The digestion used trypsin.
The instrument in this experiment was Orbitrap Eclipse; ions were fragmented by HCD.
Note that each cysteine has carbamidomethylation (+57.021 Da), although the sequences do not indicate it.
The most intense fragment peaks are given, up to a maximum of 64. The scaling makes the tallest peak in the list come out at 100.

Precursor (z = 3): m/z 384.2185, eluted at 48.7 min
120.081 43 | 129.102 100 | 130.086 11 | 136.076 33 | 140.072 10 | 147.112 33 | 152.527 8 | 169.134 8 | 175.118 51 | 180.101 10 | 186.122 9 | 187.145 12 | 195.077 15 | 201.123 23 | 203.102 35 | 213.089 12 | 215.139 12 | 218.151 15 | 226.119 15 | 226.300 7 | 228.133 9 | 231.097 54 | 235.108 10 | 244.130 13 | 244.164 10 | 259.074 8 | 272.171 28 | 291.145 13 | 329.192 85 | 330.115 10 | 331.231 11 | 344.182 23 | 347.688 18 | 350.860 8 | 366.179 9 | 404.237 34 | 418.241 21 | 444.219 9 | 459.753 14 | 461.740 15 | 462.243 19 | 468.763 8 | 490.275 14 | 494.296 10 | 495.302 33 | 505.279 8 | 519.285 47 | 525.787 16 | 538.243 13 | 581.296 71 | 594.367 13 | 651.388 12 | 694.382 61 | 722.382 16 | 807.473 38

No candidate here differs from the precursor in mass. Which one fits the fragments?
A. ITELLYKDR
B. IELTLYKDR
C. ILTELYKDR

A, namely ITELLYKDR. How many b and y ions does each candidate match? 10 for A, 5 for B and 5 for C.

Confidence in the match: 0.99
Peak assignments:
mz,ion
136.076,immonium Y
175.118,y(1)
187.145,a(2)
215.139,b(2)
344.182,b(3)
404.237,y(6)++
418.241,y(3)
459.753,y(7)-H2O++
468.763,y(7)++
519.285,y(8)++
581.296,y(4)
694.382,y(5)
807.473,y(6)